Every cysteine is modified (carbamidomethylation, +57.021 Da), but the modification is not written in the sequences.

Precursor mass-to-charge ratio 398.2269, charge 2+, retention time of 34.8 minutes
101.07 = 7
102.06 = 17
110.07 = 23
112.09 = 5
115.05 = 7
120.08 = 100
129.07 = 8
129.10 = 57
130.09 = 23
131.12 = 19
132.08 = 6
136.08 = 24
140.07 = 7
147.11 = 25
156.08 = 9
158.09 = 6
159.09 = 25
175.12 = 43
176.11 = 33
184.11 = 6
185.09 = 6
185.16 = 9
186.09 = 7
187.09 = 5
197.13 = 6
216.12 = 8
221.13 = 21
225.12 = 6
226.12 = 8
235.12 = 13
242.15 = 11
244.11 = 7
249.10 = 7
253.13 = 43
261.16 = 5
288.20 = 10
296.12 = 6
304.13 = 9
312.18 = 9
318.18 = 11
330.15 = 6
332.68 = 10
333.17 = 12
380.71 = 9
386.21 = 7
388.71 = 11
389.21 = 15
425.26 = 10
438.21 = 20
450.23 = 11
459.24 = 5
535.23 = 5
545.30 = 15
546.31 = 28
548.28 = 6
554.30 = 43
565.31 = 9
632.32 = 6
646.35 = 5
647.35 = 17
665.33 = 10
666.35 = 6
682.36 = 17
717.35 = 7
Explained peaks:
| m/z | ion |
|---|---|
| 175.12 | y1+ |
| 288.20 | y2+ |
| 425.26 | y3+ |
| 554.30 | y4+ |
| 682.36 | y6+ |
| 242.15 | b3+ |
| 158.09 | y1-NH3+ |
| 665.33 | y6-NH3+ |
| 332.68 | y6-H2O++ |
| 333.17 | y6-NH3++ |
| 102.06 | imm(E) |
| 110.07 | imm(H) |
| 112.09 | imm(R-NH3) |
Top hit: IAGEHLR (moderate); alternatively LEAGLHR (very weak)
Another sequence also explains some of the peaks.
Neutral mass: 794.439 Da

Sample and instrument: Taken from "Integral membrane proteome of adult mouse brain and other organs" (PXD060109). Source species: Mus musculus. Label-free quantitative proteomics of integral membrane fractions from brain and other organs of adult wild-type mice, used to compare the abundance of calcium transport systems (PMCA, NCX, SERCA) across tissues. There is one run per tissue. Experimental condition: genotype: wild type; material: forebrain; extract: integral membrane fraction (carbonate-extracted); time: adult. Enzyme: trypsin.